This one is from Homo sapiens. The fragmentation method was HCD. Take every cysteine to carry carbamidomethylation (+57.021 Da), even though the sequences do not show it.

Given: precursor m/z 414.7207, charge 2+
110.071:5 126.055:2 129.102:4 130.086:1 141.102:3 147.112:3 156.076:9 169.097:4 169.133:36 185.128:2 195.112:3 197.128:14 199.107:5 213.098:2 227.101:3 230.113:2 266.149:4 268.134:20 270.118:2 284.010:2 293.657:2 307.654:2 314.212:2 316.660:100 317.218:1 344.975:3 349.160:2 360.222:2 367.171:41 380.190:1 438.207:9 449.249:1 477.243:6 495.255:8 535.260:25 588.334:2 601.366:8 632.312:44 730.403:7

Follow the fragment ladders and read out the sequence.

Precursor (2+) at m/z 414.7207: neutral mass 827.427 Da.

y ladder (C-terminus first), start = water + proton (19.018):
y1 156.076: +137.058 = H
y2 213.098: +57.022 = G
y3 270.118: +57.020 = G
y4 367.171: +97.053 = P
y5 438.207: +71.036 = A
y6 535.260: +97.053 = P
y7 632.312: +97.052 = P
From: last y ion; to: whole peptide (MH+); difference: 196.12 = a mass that would fit P + V

From these steps alone: [gap 196.12]PPAPGGH.

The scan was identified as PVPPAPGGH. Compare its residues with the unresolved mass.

196.12 Da is PV, whose residues add up to 196.121.
Its calculated mass is 827.429 Da, and the precursor gives 827.427.

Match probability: 99%
Peak assignments: immonium H at 110.071, int PA-CO at 141.102, y1 at 156.076, int PA at 169.097, a2 at 169.133, int PP at 195.112, b2 at 197.128, y2 at 213.098, int PPA at 266.149, y6 2+ at 268.134, y3 at 270.118, y7 2+ at 316.660, y4-H2O at 349.160, y4 at 367.171, int PAPGG at 380.190, y5 at 438.207, int PPAPGG at 477.243, y6 at 535.260, y7 at 632.312